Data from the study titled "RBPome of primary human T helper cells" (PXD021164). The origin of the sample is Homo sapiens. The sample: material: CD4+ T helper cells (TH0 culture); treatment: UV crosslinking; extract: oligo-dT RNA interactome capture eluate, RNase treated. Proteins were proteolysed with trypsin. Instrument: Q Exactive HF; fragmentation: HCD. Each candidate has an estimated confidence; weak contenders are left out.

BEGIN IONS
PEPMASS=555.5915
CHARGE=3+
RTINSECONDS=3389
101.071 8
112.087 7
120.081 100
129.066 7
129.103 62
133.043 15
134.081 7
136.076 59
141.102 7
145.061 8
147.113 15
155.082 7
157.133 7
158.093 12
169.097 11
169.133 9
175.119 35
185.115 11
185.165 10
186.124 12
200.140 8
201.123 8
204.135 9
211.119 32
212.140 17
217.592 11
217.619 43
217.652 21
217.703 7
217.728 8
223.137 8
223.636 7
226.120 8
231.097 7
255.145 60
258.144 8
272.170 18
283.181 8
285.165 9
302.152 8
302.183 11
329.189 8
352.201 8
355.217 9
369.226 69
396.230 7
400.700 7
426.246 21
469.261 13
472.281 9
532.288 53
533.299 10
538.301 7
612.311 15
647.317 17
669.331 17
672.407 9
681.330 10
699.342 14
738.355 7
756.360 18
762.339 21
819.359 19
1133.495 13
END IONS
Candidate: ARPATDSFD(cam)DYPPR
Confidence: 0.40
Could also be: ARPATD(cam)SFDDYPPR (0.30); (cam)-ARPATDSFDDYPPR (0.10); another sequence or form (0.20)
Observed mass: 1663.753 Da
Matched peaks (top candidate): 120.081 F immonium | 369.226 y3 | 255.145 y2-NH3 | 136.076 Y immonium | 532.288 y4 | 175.119 y1 | 211.119 b2-NH3 | 426.246 int. RPAT | 819.359 y6 | 272.170 y2 | 647.317 y5 | 612.311 b6 | 699.342 b7 | 1133.495 b10 | 158.093 y1-NH3 | 185.115 y3 2+ | 169.097 int. PA | 681.330 b7-H2O | 352.201 y3-NH3 | 112.087 R-NH3 immonium | 141.102 int. PA-CO | 396.230 b4